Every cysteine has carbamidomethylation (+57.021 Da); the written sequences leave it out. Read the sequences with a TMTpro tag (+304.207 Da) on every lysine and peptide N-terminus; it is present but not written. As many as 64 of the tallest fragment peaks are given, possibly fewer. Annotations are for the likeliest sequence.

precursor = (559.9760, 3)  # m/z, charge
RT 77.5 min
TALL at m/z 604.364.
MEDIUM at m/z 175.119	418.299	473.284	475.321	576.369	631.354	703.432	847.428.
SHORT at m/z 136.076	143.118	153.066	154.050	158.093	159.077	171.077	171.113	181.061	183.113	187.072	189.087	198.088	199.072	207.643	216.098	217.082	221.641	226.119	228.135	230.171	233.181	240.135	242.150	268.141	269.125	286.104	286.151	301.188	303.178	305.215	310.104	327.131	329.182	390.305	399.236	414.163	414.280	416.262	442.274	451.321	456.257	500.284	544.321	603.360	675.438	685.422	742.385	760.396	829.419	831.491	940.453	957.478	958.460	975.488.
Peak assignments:
internal-GI-28: 143.12
y1-17: 158.09
internal-SA: 159.08
internal-GI: 171.11
y1: 175.12
internal-GE: 187.07
internal-SE-28: 189.09
internal-QS-18: 198.09
internal-SE-18: 199.07
internal-QS: 216.10
internal-SE: 217.08
internal-VQ: 228.14
internal-IQ: 242.15
y2-17: 286.15
y2: 303.18
cleaved tag: 305.22
internal-SAGI: 329.18
a1: 390.31
y3-17: 399.24
y3: 416.26
b1: 418.30
y4-17: 456.26
y4: 473.28
b2: 475.32
y5: 544.32
a3: 576.37
b3: 604.36
y6: 631.35
a4: 675.44
b4-18: 685.42
b4: 703.43
y7-18: 742.39
y7: 760.40
y8-18: 829.42
b5: 831.49
y8: 847.43
y9-18: 957.48
y9-17: 958.46
y9: 975.49
Rank 1: LGEVQSESAGIQR, probability 0.99
Modifications: only the fixed ones
Molecular formula: C64[13C]7H121N19[15N]2O25
Precursor neutral mass: 1676.906 Da
Residues the ladder does not order: none

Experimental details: The sample analysed here came from Rattus norvegicus. Sample conditions: material: whole brain. Proteins were proteolysed with trypsin. How were the spectra acquired? On Orbitrap Fusion, using HCD.